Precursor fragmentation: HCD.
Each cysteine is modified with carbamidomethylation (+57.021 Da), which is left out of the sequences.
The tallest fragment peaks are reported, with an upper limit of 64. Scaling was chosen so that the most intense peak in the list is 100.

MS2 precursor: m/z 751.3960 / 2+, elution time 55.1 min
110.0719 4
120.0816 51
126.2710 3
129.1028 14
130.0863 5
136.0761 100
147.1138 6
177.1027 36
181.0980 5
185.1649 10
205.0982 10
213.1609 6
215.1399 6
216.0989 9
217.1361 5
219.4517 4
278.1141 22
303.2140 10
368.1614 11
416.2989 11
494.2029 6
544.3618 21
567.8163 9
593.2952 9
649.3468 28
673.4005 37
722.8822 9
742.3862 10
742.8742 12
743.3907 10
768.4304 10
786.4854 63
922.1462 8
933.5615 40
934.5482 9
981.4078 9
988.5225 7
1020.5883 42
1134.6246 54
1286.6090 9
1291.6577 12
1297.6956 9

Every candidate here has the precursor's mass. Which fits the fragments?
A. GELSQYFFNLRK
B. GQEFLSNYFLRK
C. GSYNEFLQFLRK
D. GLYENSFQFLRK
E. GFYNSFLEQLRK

Answer E: GFYNSFLEQLRK. For the b and y ions, the match counts are 4 for A, 4 for B, 4 for C, 4 for D and 15 for E.

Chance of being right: 99%
Ions assigned: immonium F = 120.0816, y1-18 = 129.1028, y1-17 = 130.0863, immonium Y = 136.0761, y1 = 147.1138, a2 = 177.1027, b2 = 205.0982, int. YN = 278.1141, y2 = 303.2140, b3 = 368.1614, y3 = 416.2989, y4 = 544.3618, y9^2 = 567.8163, y10^2 = 649.3468, y5 = 673.4005, y11^2 = 722.8822, p-18^2 = 742.3862, p-17^2 = 742.8742, y6 = 786.4854, y7 = 933.5615, y8 = 1020.5883, y9 = 1134.6246, y10 = 1297.6956